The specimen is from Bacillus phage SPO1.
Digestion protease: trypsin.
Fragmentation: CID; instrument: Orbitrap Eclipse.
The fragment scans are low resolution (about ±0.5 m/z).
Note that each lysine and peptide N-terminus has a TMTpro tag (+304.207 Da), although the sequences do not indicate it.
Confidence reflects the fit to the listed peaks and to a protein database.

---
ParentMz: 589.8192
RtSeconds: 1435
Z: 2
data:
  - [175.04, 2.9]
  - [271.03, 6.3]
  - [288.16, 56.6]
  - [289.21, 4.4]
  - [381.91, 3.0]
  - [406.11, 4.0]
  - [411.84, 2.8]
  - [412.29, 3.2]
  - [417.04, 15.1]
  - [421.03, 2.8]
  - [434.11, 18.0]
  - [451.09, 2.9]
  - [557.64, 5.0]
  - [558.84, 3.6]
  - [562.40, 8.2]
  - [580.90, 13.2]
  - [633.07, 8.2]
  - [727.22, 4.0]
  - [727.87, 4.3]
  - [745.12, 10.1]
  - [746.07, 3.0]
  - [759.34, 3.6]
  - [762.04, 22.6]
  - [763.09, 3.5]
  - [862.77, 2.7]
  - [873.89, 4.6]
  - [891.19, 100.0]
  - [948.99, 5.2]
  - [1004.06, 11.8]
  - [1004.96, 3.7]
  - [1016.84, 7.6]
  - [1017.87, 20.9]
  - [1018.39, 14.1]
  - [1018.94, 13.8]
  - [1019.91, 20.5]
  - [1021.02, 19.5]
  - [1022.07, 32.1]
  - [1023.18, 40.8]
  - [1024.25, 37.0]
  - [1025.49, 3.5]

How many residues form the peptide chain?
Residues: 7.

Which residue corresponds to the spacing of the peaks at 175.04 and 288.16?
The step is 113.12; leucine or isoleucine (L/I) has residue mass 113.08 and matches it.

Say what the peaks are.
175.04 y1 +R, 288.16 y2 +L, 417.04 y3 +E, 745.12 y6 +QAE, 434.11 b1 +E, 633.07 b3 +QA, 762.04 b4 +E, 891.19 b5 +E, 1004.06 b6 +L, 271.03 y2-NH3, 727.22 y6-H2O, 406.11 a1, 580.90 prec-H2O++, 746.07 y6 isotope, 763.09 b4 isotope, 1004.96 b6 isotope

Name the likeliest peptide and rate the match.
EQAEELR
Confidence in the match: 0.99

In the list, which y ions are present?
y1, y2, y3 and y6.

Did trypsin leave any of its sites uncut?
None.

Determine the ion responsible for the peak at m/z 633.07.
That peak, m/z 633.07, is b3: the first 3 residues (EQA), charge 1+.